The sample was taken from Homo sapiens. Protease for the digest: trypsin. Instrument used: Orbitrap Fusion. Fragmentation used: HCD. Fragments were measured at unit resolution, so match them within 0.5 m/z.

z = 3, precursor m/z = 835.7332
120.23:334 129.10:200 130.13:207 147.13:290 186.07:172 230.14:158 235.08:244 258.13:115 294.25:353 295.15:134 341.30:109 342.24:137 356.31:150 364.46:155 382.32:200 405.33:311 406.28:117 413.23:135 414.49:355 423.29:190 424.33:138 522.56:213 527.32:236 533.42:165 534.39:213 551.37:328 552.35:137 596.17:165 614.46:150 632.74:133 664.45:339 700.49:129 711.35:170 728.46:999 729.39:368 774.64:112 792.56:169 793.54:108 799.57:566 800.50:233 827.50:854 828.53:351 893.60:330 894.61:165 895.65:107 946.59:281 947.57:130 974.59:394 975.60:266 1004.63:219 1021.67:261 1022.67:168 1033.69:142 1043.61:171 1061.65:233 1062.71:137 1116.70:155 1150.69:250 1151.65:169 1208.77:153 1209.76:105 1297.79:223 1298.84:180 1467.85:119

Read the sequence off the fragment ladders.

Converting the precursor at m/z 835.7332 (3+) to neutral mass gives 2504.178 Da.

Beginning at water plus a proton (19.018), read the y ions from the C-terminus:
y1 147.13: +128.11 = K/Q
y2 294.25: +147.12 = F
y3 423.29: +129.04 = E
y4 551.37: +128.08 = K/Q
y5 664.45: +113.08 = L/I
y6 792.56: +128.11 = K/Q
y7 893.60: +101.04 = T
y8 1021.67: +128.07 = K/Q
y9 1150.69: +129.02 = E
y10 1297.79: +147.10 = F
Remaining mass between the last y ion and MH+: 1207.40 = a gap, not read here

The b ions, taken from the N-terminus, build up from a proton (1.007):
b ion 342.24: +341.23 = a gap, not read here
b ion 413.23: +70.99 = A
b ion 527.32: +114.09 = N
b ion 614.46: +87.14 = S
b ion 728.46: +114.00 = N
b ion 827.50: +99.04 = V
b ion 974.59: +147.09 = F
b ion 1061.65: +87.06 = S
b ion 1208.77: +147.12 = tentatively F, or M(+15.99)

What the steps support is [341.23 Da]ANSNVFS[147.12 Da]FE(K/Q)T(K/Q)L(K/Q)EF(K/Q); they leave the rest open. I and L are not distinguished.

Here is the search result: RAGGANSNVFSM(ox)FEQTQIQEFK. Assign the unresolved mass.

- RAGG: calculated 341.181, observed 341.23
- M(ox): calculated 147.035, observed 147.12
The whole peptide comes to 2504.175 Da, against 2504.178 measured.

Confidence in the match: almost certain, 99%
Peak assignments: immonium F = 120.23, y(1) = 147.13, y(2) = 294.25, b(4) = 342.24, y(3)-18 or b(9)-18^2 = 405.33, b(5) = 413.23, b(9)^2 = 414.49, y(3) = 423.29, b(11)-18^2 = 522.56, b(6) = 527.32, y(4)-18 = 533.42, y(4)-17 = 534.39, y(4) = 551.37, y(4) iso1 = 552.35, b(7) = 614.46, y(5) = 664.45, a(8) = 700.49, b(8)-17 = 711.35, b(8) = 728.46, b(8) iso1 = 729.39, y(6) = 792.56, y(6) iso1 = 793.54, a(9) = 799.57, b(9) = 827.50, b(9) iso1 = 828.53, y(7) = 893.60, y(7) iso1 = 894.61, y(15)^2 or a(10) = 946.59, b(10) = 974.59, b(10) iso1 = 975.60, y(8)-17 = 1004.63, y(8) = 1021.67, y(8) iso1 = 1022.67, b(11)-18 = 1043.61, b(11) = 1061.65, b(11) iso1 = 1062.71, y(9) = 1150.69, y(9) iso1 = 1151.65, b(12) = 1208.77, b(12) iso1 = 1209.76, y(10) = 1297.79, y(10) iso1 = 1298.84